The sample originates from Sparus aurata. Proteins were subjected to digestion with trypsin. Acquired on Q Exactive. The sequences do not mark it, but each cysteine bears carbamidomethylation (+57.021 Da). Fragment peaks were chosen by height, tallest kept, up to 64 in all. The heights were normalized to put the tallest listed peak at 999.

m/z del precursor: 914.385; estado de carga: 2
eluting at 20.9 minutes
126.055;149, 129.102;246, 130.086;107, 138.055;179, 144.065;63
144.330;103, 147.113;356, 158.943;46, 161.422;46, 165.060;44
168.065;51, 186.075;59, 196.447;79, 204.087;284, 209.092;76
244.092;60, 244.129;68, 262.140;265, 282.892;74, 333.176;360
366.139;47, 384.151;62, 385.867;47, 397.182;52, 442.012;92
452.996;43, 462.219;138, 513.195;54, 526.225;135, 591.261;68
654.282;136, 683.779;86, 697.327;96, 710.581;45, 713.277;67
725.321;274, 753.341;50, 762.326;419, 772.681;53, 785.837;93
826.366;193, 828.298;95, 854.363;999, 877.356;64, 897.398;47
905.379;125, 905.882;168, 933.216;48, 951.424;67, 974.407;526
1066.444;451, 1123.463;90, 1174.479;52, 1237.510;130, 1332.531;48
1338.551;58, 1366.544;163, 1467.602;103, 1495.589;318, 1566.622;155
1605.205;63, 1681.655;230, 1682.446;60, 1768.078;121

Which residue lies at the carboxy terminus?
Residue: lysine (K).

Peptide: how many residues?
Its length is 16 residues.

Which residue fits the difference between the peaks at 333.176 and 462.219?
Observed difference: 129.043. Matching residue: glutamate (E). Residue mass: 129.043.

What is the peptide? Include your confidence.
(pyro)-QREEQAEPDGNEEADK 0.99

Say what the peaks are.
147.113 y1
262.140 y2
333.176 y3
462.219 y4
591.261 y5
762.326 y7
877.356 y8
974.407 y9
1174.479 y11
397.182 b3
526.225 b4
654.282 b5
725.321 b6
854.363 b7
951.424 b8
1066.444 b9
1123.463 b10
1237.510 b11
1366.544 b12
683.779 b12^2
1495.589 b13
1566.622 b14
1681.655 b15
129.102 y1-H2O
130.086 y1-NH3
244.129 y2-H2O
697.327 a6
826.366 a7
1338.551 a12
1467.602 a13
905.379 parent-H2O^2
244.092 NE internal
384.151 PDGN internal
513.195 PDGNE internal
905.882 parent-H2O^2 isotope

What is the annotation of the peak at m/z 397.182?
The ion b3 gives the peak at m/z 397.182; it corresponds to the first 3 residues (QRE), charge 1+.

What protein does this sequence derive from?
Myosin heavy chain, fast skeletal muscle-like (LOC115575703, A0A671XKX0), residues 373 to 388.

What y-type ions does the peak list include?
y1, y2, y3, y4, y5, y7, y8, y9 and y11.